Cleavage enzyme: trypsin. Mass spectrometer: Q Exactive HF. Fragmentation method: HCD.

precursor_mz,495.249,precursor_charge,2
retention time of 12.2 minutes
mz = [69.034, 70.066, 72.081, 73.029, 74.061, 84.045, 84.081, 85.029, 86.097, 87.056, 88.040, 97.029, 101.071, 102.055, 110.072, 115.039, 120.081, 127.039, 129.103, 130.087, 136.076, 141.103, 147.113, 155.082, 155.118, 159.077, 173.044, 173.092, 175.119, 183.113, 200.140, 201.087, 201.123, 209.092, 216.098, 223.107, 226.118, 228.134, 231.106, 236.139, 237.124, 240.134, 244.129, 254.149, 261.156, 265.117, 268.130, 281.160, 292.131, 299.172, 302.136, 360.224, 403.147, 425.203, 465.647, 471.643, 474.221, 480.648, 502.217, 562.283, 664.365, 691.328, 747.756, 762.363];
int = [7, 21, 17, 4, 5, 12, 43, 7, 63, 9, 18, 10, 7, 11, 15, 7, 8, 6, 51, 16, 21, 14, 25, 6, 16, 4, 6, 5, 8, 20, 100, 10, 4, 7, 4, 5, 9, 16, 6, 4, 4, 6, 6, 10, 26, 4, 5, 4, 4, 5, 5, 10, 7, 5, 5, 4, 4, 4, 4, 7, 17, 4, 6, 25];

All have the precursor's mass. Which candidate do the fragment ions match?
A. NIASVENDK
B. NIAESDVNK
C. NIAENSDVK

B, sequence NIAESDVNK. b and y ions matched to peaks: 5 for A, 8 for B and 6 for C.

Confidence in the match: firm
Ions assigned: 147.113 = y1; 261.156 = y2; 360.224 = y3; 562.283 = y5; 691.328 = y6; 762.363 = y7; 228.134 = b2; 299.172 = b3; 129.103 = y1-H2O; 130.087 = y1-NH3; 244.129 = y2-NH3; 281.160 = b3-H2O; 87.056 = a1; 200.140 = a2; 173.092 = internal AE-CO; 201.087 = internal AE; 302.136 = internal SDV; 403.147 = internal AESD; 72.081 = immonium V; 84.045 = immonium E-H2O; 84.081 = immonium K-NH3; 86.097 = immonium L/I; 88.040 = immonium D; 102.055 = immonium E